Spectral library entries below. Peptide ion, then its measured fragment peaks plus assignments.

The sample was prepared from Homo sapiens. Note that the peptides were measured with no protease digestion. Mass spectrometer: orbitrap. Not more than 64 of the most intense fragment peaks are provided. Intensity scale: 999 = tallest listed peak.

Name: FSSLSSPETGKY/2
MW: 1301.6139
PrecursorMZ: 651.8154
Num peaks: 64
110.071 35
120.081 999 immonium F
129.102 359
136.075 214 immonium Y
157.060 24
162.091 109
165.054 51
173.128 167 SL-28 internal
182.081 120 y1
186.124 113 GK internal
199.181 26
201.124 79 SL internal
205.101 26
207.112 446 a2
217.097 208 b2-18
227.103 61 PE internal
235.108 222 b2
268.132 21
270.145 76
282.181 30
284.161 24
286.118 165
287.172 115 TGK internal
304.081 63
305.132 29
310.140 28 PET-18 internal
310.175 82 y2
322.142 88 b3
328.150 109 PET internal
339.167 29 y6-17^2
357.178 48
359.029 56
367.200 108 y3
371.174 28
385.171 44 PETG internal
389.217 30
407.228 25
415.182 27 SPET internal
417.212 51 b4-18
439.100 136
468.244 255 y4
493.021 56
495.255 34
510.023 27
513.267 339 PETGK internal
525.758 64 y10-18^2
541.221 22
570.251 34
597.282 36 y5
600.301 72
642.794 28
658.319 26
676.331 50 y6-18
677.354 25
687.337 22
694.342 852 y6
781.375 368 y7
850.396 37 y8-18
868.403 755 y8
981.490 219 y9
1050.500 35 y10-18
1068.524 512 y10
1122.485 49
1155.550 228 y11
Confidence: very strong

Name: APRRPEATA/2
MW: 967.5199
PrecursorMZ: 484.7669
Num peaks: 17
70.064 17 immonium P
74.061 14 immonium T
84.081 21
129.102 13
191.102 19 y2
440.240 11 b8^2
462.753 11
475.763 15 precursor-18^2
690.364 34 b6-17
707.395 30 b6
761.405 42 b7-17
862.457 23 b8-17
880.464 37 y8-17
897.489 140 y8
933.491 14
951.506 46
968.526 999 precursor
Confidence: very strong

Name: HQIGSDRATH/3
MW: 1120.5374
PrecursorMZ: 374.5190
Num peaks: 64
83.061 32
84.045 13 immonium Q-17
84.081 151
86.097 127 immonium L/I
93.045 18
101.071 27 immonium Q
105.075 30
110.072 999 immonium H
129.102 342
136.076 167
138.066 36 y1-18
155.093 94
156.077 230 y1
165.054 69
182.082 80
185.165 23
186.124 14
196.145 34
197.129 59
207.134 97
209.139 103
214.155 71
219.144 27
221.103 14
237.134 79
242.634 20 y4^2
249.098 61 b2-17
266.125 68 b2
302.855 39
310.176 34
334.150 47
349.534 38
349.869 51
352.161 54
357.069 15
372.173 49 y7^2
471.217 16
475.230 14 b9-17^2
484.239 20 y9-17^2
492.750 21 y9^2
498.255 28
511.283 30
522.313 38
560.283 16
588.269 16
606.284 38
673.356 21
686.326 18 y6
701.360 27
743.342 213 y7
780.418 23
784.395 19
812.391 18
822.431 104
829.408 14
856.425 77 y8
873.434 22
891.441 19
908.479 50
958.482 29
966.477 158 b9
1076.597 89
1086.512 109
1103.542 40
Confidence: very strong

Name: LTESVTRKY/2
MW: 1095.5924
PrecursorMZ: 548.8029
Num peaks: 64
84.045 81 immonium E-18
84.081 301 immonium K-17
86.097 625 immonium L/I
101.071 48
102.055 103 immonium E
110.071 166
120.080 34
125.107 24
129.066 48
129.102 468
136.076 475 immonium Y
138.054 26
141.102 34
142.123 102
152.107 61
156.076 25
165.054 124
169.060 55
169.096 44
169.133 50
182.081 305 y1
186.087 88
187.144 313 a2
197.128 198 b2-18
203.102 75 TE-28 internal
215.139 214 b2
217.081 43 ES internal
218.872 23
226.119 49
226.154 27
230.113 30
231.097 74 TE internal
239.107 22
249.098 49
267.108 144
269.113 64
310.174 53 y2
326.172 78 b3-18
369.717 94
432.735 117 y7-18^2
466.279 23 y3
477.247 100
479.261 28
483.256 24 y8-18^2
492.260 187 y8^2
492.794 213
540.301 22
540.830 23
567.324 211 y4
572.354 31
666.393 200 y5
701.395 43
714.418 26
735.407 28 y6-18
753.423 678 y6
802.432 56
864.452 39 y7-18
882.467 999 y7
887.514 193
933.526 56
983.513 316 y8
993.490 76
1032.588 204
1078.591 76
Confidence: very strong

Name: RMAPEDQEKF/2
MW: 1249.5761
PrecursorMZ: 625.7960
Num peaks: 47
101.070 32 immonium Q
102.055 74 immonium E
110.072 66
120.057 18
120.081 93 immonium F
129.102 999
136.075 288
141.102 18
147.044 19
157.096 19
157.109 24
166.086 28 y1
166.613 18
181.096 16
182.081 37
197.127 26
216.098 27
218.257 110
224.138 25
226.154 38
240.133 139
244.095 21
249.161 91
272.945 17
277.153 46 y2-17
288.147 17 b2
294.181 109 y2
304.107 27
331.194 31 a3
334.705 20
359.185 136 b3
436.135 22
473.094 21
552.257 100
585.283 109 b5
597.332 27
617.292 11
700.308 479 b6
717.329 33
828.368 237 b7
913.368 29
929.410 272 a8
940.370 32
957.409 598 b8
1008.430 33
1231.562 140
1250.567 404
Confidence: very strong

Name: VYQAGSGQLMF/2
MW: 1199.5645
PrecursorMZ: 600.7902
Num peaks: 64
84.044 110 immonium Q-17
84.081 87
86.097 999 immonium L/I
87.056 20
91.055 25
101.071 88 immonium Q
102.055 76
104.053 352 immonium M
107.050 26
120.081 802 immonium F
122.097 19
129.102 122
130.065 74
135.067 37
136.076 664 immonium Y
147.044 83
157.061 73
157.095 24
165.054 97
166.086 483 y1
169.134 27
173.128 24
182.081 197
186.087 21 GQ internal
197.128 19
200.103 20 QA internal
207.111 26
217.136 24
218.643 60
223.107 27
226.117 26
233.164 120
235.144 59 a2
237.090 19
246.123 19
247.106 35
249.121 33
261.158 46
263.137 29 b2
267.132 47
269.113 41
273.118 27 SGQ internal
277.119 26
292.130 36 YQ internal
297.127 33 y2
298.120 23
391.198 41 b3
401.179 23
493.159 23
519.699 31
534.688 69
535.680 31
539.238 74
591.726 25
606.294 21 b6
645.316 28
680.334 38
722.226 45
791.365 83 b8
813.913 21
904.443 34 b9
939.482 47
1181.440 72
1199.457 60
Confidence: very strong